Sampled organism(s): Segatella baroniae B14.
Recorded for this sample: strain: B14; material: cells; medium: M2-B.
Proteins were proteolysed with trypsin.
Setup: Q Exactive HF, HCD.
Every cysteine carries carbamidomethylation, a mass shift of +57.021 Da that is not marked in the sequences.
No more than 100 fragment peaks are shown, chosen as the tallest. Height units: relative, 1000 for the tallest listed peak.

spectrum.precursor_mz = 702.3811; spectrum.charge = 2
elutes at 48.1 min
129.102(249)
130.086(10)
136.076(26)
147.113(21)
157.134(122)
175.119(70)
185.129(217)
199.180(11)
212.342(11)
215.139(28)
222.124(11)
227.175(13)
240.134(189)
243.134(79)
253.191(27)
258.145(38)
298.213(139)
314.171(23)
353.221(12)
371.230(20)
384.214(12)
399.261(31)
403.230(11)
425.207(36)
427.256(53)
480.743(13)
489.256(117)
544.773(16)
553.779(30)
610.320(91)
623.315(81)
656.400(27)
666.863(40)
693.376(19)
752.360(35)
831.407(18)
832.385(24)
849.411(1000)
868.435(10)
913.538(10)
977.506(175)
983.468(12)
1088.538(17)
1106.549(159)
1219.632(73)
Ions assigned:
175.119 y1
403.230 y3
623.315 y5
752.360 y6
849.411 y7
425.207 y7^2
977.506 y8
489.256 y8^2
1106.549 y9
553.779 y9^2
1219.632 y10
610.320 y10^2
666.863 y11^2
185.129 b2
298.213 b3
427.256 b4
831.407 y7-H2O
832.385 y7-NH3
480.743 y8-NH3^2
1088.538 y9-H2O
544.773 y9-H2O^2
157.134 a2
399.261 a4
693.376 p-H2O^2
199.180 int(LL-CO)
215.139 int(LE-CO)
227.175 int(LL)
240.134 int(EK-H2O)
243.134 int(LE)
258.145 int(EK)
353.221 int(LEK-H2O)
371.230 int(LEK)
136.076 Imm-Y
Match: ALLEKPEGYVER, 0.99
Mass error: +1.4 ppm | Matched intensity: 88% | Bond coverage: 9 of 11 | Precursor neutral mass: 1402.748 Da